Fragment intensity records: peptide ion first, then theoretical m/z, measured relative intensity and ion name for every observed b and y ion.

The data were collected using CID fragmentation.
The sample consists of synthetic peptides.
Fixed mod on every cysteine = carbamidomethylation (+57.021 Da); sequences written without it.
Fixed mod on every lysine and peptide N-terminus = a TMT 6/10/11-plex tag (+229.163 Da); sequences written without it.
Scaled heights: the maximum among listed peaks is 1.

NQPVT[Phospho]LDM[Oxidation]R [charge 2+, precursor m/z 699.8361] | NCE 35
1) 322.154:0.320 y2
2) 344.213:0.040 b1
3) 437.181:0.020 y3
4) 472.272:0.120 b2
5) 550.265:0.120 y4
6) 569.324:0.010 b3
7) 668.393:1.000 b4
8) 731.279:0.010 y5
9) 830.348:0.030 y6
10) 927.401:0.050 y7
11) 962.491:0.020 b6
12) 1077.518:0.220 b7

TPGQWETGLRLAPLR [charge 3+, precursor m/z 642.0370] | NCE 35
1) 288.203:0.010 y2
2) 331.218:0.150 b1
3) 385.256:0.060 y3
4) 428.271:0.010 b2
5) 448.295:0.020 y8^2
6) 456.293:0.060 y4
7) 485.292:0.020 b3
8) 498.819:0.400 y9^2
9) 563.341:0.010 y10^2
10) 569.377:0.110 y5
11) 613.351:0.190 b4
12) 656.380:0.030 y11^2
13) 678.367:0.090 b10^2
14) 720.410:0.010 y12^2
15) 734.909:0.070 b11^2
16) 748.920:0.060 y13^2
17) 770.428:0.270 b12^2
18) 797.447:1.000 y14^2
19) 799.430:0.090 b5
20) 818.954:0.090 b13^2
21) 875.496:0.490 b14^2
22) 928.473:0.200 b6
23) 1029.520:0.010 b7
24) 1086.542:0.010 b8

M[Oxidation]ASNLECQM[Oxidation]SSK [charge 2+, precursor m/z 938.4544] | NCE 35
1) 376.276:0.667 y1
2) 377.206:0.333 b1
3) 463.308:0.333 y2
4) 550.340:0.667 y3
5) 697.375:0.333 y4
6) 762.402:0.667 b5
7) 825.434:0.333 y5
8) 891.444:1.000 b6
9) 985.464:1.000 y6
10) 1114.507:0.667 y7
11) 1179.534:0.333 b8
12) 1428.666:0.333 y10
13) 1499.703:0.667 y11
14) 1500.633:0.667 b11

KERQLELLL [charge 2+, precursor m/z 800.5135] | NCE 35
1) 487.313:0.010 y4
2) 500.819:0.030 b4^2
3) 557.361:0.110 b5^2
4) 587.428:0.050 b1
5) 600.397:0.040 y5
6) 621.882:0.920 b6^2
7) 678.424:0.550 b7^2
8) 716.471:0.100 b2
9) 734.966:1.000 b8^2
10) 872.572:0.030 b3
11) 884.556:0.120 y7
12) 1013.599:0.040 y8
13) 1113.714:0.010 b5
14) 1242.757:0.030 b6
15) 1355.841:0.020 b7

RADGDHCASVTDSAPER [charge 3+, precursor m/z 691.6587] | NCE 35
1) 286.671:0.270 b3^2
2) 304.162:0.020 y2
3) 315.182:0.020 b4^2
4) 337.659:0.010 y6^2
5) 372.696:1.000 b5^2
6) 386.271:0.040 b1
7) 401.214:0.060 y3
8) 437.717:0.020 y8^2
9) 441.225:0.120 b6^2
10) 457.308:0.020 b2
11) 472.251:0.050 y4
12) 481.233:0.010 y9^2
13) 521.240:0.150 b7^2
14) 556.759:0.240 b8^2
15) 559.283:0.670 y5
16) 572.335:0.130 b3
17) 600.275:0.170 b9^2
18) 629.357:0.020 b4
19) 649.809:0.130 b10^2
20) 665.296:0.280 y12^2
21) 674.310:0.460 y6
22) 700.333:0.020 b11^2
23) 744.384:0.290 b5
24) 751.320:0.090 y14^2
25) 757.846:0.920 b12^2
26) 775.358:0.340 y7
27) 801.362:0.060 b13^2
28) 808.834:0.010 y15^2
29) 836.881:0.160 b14^2
30) 874.427:0.130 y8
31) 881.443:0.050 b6
32) 949.929:0.070 b16^2
33) 961.458:0.250 y9
34) 1032.496:0.130 y10
35) 1192.526:0.060 y11
36) 1329.585:0.420 y12
37) 1501.634:0.040 y14

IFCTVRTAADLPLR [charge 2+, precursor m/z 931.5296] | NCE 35
1) 385.256:0.020 y3
2) 498.340:0.730 y4
3) 682.863:0.050 b10^2
4) 739.405:0.020 b11^2
5) 787.932:0.020 b12^2
6) 844.474:0.020 b13^2
7) 856.489:0.060 y8
8) 1364.719:1.000 b10
9) 1477.803:0.030 b11
10) 1687.940:0.020 b13

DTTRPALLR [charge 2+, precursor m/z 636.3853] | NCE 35
1) 288.203:0.010 y2
2) 345.197:0.150 b1
3) 352.200:0.020 b4^2
4) 363.243:0.040 y6^2
5) 401.287:0.010 y3
6) 413.767:0.020 y7^2
7) 436.245:0.050 b6^2
8) 446.245:0.030 b2
9) 464.290:1.000 y8^2
10) 492.787:0.030 b7^2
11) 547.292:0.040 b3
12) 549.329:0.220 b8^2
13) 569.377:0.260 y5
14) 703.394:0.100 b4
15) 725.478:0.020 y6
16) 826.526:0.020 y7
17) 871.484:0.010 b6
18) 927.573:0.090 y8
19) 984.568:0.020 b7
20) 1097.652:0.190 b8